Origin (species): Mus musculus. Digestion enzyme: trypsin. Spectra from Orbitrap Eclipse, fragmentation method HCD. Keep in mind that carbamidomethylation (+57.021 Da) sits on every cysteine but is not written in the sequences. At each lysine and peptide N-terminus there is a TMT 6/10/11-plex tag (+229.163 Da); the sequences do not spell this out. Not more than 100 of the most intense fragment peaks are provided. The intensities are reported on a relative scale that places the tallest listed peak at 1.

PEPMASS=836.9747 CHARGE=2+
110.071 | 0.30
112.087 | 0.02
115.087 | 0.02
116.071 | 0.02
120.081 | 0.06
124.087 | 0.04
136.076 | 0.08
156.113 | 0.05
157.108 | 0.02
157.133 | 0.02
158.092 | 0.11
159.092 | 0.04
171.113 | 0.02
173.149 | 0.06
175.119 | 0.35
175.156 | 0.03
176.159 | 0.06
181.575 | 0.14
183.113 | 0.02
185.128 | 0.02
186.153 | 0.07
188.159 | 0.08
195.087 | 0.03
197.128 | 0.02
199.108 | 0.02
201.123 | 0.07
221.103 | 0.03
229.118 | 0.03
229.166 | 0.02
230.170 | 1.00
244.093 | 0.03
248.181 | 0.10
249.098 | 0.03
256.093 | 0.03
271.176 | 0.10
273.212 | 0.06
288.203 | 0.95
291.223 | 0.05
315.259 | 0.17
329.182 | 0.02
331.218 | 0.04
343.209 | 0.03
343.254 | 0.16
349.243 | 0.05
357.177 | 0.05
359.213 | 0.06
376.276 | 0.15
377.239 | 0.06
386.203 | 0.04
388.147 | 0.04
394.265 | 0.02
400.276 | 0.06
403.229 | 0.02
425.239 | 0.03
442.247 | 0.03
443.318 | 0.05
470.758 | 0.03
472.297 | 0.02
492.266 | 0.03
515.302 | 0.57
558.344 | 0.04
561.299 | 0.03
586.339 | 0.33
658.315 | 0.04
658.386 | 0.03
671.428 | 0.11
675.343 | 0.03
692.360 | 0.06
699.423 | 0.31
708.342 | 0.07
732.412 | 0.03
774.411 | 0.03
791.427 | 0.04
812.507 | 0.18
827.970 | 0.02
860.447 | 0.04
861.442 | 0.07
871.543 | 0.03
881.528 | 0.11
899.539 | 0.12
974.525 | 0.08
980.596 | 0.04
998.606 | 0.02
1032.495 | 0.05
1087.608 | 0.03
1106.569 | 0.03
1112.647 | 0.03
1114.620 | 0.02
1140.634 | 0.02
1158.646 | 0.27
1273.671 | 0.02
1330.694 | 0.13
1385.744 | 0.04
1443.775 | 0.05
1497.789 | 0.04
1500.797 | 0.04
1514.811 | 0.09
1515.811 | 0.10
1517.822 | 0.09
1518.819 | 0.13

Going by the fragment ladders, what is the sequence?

The precursor m/z of 836.9747 at charge 2+ translates to a neutral mass of 1671.935 Da.

We read the y series from the C-terminus, starting from water plus a proton (19.018):
y1 175.119: +156.101 = R
y2 288.203: +113.084 = L/I
y3 403.229: +115.026 = D
y5 561.299: +158.070 = a gap that could be A + S, or G + T
y6 675.343: +114.044 = N
y7 774.411: +99.068 = V
y8 861.442: +87.031 = S
y9 974.525: +113.083 = L/I
y10 1087.608: +113.083 = L/I
y11 1158.646: +71.038 = A
y12 1273.671: +115.025 = D
y13 1330.694: +57.023 = G
Last y ion to MH+: 342.25 = L/I with the terminal +229.16

The b ions, taken from the N-terminus, build up from a proton (1.007):
b1 343.254: +342.247 = L/I with the terminal +229.16
b2 400.276: +57.022 = G
b3 515.302: +115.026 = D
b4 586.339: +71.037 = A
b5 699.423: +113.084 = L/I
b6 812.507: +113.084 = L/I
b7 899.539: +87.032 = S
b8 998.606: +99.067 = V
b9 1112.647: +114.041 = N
b? 1385.744: +273.097 = a gap that could be C(+57.02) + L/I, or S + W
Final b -> MH+ less water: 269.19 = a gap that could be L/I + R

The steps fix LGDALLSVN[158.070]DLR, where a mass stands for residues that they leave open. Any L could be I.

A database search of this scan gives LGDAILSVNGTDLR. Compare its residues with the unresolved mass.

Gap 158.070 -> GT (158.069)
Total: 1671.936 Da calculated, 1671.935 Da from the precursor.

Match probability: 0.99
Ion assignments:
- 112.09: imm. R-NH3
- 157.11: y1-H2O
- 157.13: internal AI-CO
- 158.09: y1-NH3
- 175.12: y1
- 183.11: internal LS-H2O
- 185.13: internal AI
- 201.12: internal LS
- 229.12: internal DL
- 230.17: tag ion
- 244.09: internal GDA
- 271.18: y2-NH3
- 288.20: y2
- 315.26: a1
- 343.25: b1
- 357.18: internal GDAI
- 386.20: y3-NH3
- 388.15: internal NGTD
- 400.28: b2
- 403.23: y3
- 515.30: b3
- 558.34: a4
- 561.30: y5
- 586.34: b4
- 658.32: y6-NH3
- 671.43: a5
- 675.34: y6
- 699.42: b5
- 774.41: y7
- 812.51: b6
- 827.97: parent-H2O++
- 861.44: y8
- 871.54: a7
- 881.53: b7-H2O
- 899.54: b7
- 974.53: y9
- 980.60: b8-H2O
- 998.61: b8
- 1087.61: y10
- 1112.65: b9
- 1140.63: y11-H2O
- 1158.65: y11
- 1273.67: y12
- 1330.69: y13
- 1385.74: b12